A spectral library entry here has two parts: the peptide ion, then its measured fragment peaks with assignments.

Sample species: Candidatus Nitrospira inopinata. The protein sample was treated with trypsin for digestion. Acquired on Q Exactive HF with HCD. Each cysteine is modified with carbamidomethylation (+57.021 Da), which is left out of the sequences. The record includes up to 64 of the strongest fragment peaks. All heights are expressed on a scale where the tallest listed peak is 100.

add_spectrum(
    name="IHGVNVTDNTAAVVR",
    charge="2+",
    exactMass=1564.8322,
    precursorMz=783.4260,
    mz_array=np.array([110.072,127.087,129.103,146.184,166.062,175.119,178.054,178.134,195.088,209.104,210.026,213.124,215.114,216.414,223.156,234.124,251.151,260.041,271.140,274.188,276.146,290.160,294.156,308.172,343.173,358.173,379.246,407.241,408.200,412.193,444.295,466.205,483.232,501.242,504.259,507.269,515.331,521.284,570.304,616.380,620.352,669.372,717.877,718.374,718.945,726.882,730.422,731.876,732.376,740.445,752.927,753.430,761.944,765.907,766.413,774.932,845.448,946.497,1045.567,1142.584,1159.609,1258.675,1298.677,1315.700]),
    intensity_array=np.array([42,8,8,4,59,33,6,7,14,5,4,17,14,4,24,36,99,4,5,4,4,5,10,52,11,5,13,14,6,4,4,5,16,4,4,6,5,7,8,4,9,6,9,10,7,51,28,4,4,35,4,54,81,15,29,58,11,44,16,5,41,14,5,100]),
    assignment=["imm. H","","","","","y1","","","int HG","","","","","","a2","","b2","","int GVN","y2","","b3-H2O","int HGV","b3","","int NTAA","a4","b4","int HGVN","","y4","","","","b5-NH3","","y5","b5","","y6","b6","","y14-H2O++","y14-NH3++","","y14++","y7","","","","","","","","","","y8","y9","y10","y11-NH3","y11","y12","y13-NH3","y13"]
)
Probability: 0.99